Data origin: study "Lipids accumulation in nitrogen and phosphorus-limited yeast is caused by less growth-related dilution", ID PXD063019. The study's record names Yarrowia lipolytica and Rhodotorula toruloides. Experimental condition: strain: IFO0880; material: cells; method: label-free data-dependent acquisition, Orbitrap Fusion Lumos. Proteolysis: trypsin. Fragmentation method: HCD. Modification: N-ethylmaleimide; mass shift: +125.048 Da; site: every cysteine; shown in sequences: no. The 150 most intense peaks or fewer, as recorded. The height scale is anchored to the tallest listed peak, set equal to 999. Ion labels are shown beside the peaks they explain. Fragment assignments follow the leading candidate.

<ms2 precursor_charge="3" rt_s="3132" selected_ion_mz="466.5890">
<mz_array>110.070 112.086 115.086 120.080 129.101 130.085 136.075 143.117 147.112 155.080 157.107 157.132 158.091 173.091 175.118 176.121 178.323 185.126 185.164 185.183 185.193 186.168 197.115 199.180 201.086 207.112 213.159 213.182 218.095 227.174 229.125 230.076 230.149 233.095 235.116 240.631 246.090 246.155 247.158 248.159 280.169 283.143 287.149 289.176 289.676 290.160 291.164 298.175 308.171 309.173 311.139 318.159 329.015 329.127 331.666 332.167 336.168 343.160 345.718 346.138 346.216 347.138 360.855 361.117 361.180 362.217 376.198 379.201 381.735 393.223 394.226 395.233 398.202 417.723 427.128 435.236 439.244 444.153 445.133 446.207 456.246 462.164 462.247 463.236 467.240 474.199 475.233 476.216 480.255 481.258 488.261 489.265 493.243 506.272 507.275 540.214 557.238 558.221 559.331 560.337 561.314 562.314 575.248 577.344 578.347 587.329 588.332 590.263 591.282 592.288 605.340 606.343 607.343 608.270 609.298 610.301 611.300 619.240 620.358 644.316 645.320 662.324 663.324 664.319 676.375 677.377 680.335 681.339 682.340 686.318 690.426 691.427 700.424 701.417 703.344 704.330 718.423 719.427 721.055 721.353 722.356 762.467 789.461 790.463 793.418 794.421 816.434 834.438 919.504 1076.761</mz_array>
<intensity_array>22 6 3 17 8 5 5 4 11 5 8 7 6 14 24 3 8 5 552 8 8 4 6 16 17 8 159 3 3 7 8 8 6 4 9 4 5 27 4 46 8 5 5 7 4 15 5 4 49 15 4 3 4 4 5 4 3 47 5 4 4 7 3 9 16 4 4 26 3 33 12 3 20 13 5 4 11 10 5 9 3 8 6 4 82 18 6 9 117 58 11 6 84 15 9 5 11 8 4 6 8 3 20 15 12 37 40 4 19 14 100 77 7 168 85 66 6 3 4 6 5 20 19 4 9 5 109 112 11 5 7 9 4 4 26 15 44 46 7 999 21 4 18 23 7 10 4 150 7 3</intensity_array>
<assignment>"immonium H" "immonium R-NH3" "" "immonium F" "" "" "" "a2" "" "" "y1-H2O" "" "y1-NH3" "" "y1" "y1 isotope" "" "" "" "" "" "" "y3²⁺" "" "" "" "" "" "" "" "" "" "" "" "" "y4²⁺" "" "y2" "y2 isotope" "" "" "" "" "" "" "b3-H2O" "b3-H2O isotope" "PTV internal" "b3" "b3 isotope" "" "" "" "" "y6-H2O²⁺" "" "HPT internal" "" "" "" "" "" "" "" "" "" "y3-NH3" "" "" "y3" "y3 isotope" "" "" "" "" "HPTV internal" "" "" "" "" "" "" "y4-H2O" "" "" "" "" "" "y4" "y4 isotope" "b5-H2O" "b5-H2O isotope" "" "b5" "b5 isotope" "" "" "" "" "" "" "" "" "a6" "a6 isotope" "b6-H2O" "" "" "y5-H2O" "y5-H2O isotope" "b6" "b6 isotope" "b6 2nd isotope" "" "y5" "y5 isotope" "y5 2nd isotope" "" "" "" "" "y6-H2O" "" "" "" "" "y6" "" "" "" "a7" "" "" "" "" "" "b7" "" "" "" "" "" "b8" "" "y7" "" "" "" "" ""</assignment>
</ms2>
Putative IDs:
  GIHPTVIAESFAR, probability 99%
Monoisotopic mass: 1396.7463 Da; Matched intensity: 26%; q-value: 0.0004; Observed mass: 1396.745 Da